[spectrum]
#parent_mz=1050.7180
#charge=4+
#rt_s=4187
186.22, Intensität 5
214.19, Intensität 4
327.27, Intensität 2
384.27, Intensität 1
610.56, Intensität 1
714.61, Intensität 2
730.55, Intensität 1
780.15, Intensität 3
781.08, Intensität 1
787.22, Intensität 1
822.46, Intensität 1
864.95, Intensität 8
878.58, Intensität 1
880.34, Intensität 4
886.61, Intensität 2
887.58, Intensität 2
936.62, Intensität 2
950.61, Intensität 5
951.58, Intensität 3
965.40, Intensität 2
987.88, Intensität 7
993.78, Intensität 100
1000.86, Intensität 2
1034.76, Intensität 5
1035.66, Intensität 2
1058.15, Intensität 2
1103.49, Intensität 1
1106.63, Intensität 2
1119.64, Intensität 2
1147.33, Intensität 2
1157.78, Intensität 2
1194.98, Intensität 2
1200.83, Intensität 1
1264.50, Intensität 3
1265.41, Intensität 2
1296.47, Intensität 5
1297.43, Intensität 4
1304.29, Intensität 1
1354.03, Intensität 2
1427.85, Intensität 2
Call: NVLGW(diox)QDANSTEFDPTTSHPVVVDMPEHNPGQM(ox)GGTMR (0.20); alternatively NVLGW(diox)QDANSTEFDPTTSHPVVVDMPEHNPGQMGGTM(ox)R (0.15)
These differ only in where the modification sits.
Fragment matches (first sequence):
m/z 186.22: a2
m/z 214.19: b2
m/z 327.27: b3
m/z 780.15: y14 2+
m/z 936.62: y17 2+
m/z 950.61: y9
m/z 951.58: y9 isotope
m/z 1034.76: y19 2+
m/z 1058.15: b19-H2O 2+
m/z 1264.50: b23 2+
m/z 1296.47: y24 2+

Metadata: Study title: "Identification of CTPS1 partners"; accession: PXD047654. Material from Homo sapiens was analysed. Conditions of this sample: strain: HEK293T; material: cells; extract: GFP-Trap immunoprecipitate, on-bead tryptic digest. The protein sample was treated with trypsin for digestion. Measured on Orbitrap Fusion (HCD). The fragment scans are low resolution (about ±0.5 m/z).